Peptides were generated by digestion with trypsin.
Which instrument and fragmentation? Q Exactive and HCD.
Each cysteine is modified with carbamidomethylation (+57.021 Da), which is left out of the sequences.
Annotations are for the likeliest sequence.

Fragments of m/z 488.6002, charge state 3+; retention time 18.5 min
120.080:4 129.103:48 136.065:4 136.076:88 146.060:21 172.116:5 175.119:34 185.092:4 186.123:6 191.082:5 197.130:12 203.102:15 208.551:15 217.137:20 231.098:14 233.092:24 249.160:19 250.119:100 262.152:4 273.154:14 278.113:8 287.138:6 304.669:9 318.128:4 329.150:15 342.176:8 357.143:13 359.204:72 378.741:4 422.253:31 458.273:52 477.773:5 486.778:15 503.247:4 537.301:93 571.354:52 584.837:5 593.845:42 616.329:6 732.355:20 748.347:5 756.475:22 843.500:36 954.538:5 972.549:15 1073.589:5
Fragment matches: y1 = 175.119 | y2 = 262.152 | y3 = 359.204 | y4 = 458.273 | y5 = 571.354 | y7 = 756.475 | y7++ = 378.741 | y8 = 843.500 | y8++ = 422.253 | y9 = 972.549 | y9++ = 486.778 | y10 = 1073.589 | y10++ = 537.301 | y11++ = 593.845 | b2 = 278.113 | y3-NH3 = 342.176 | y9-H2O = 954.538 | y9-H2O++ = 477.773 | y11-H2O++ = 584.837 | a2 = 250.119 | internal PS = 185.092 | internal GK = 186.123 | internal VP = 197.130 | internal TE-CO = 203.102 | internal TE = 231.098 | internal SGK = 273.154 | internal TES = 318.128 | imm. Y = 136.076
First choice: NYITESGKIVPSR
Match probability: 0.99
PTMs: none; Chemical formula: C64H106N18O21; Share of listed intensity explained: 76%; Residues whose order the peaks leave open: N1-Y2, G7-K8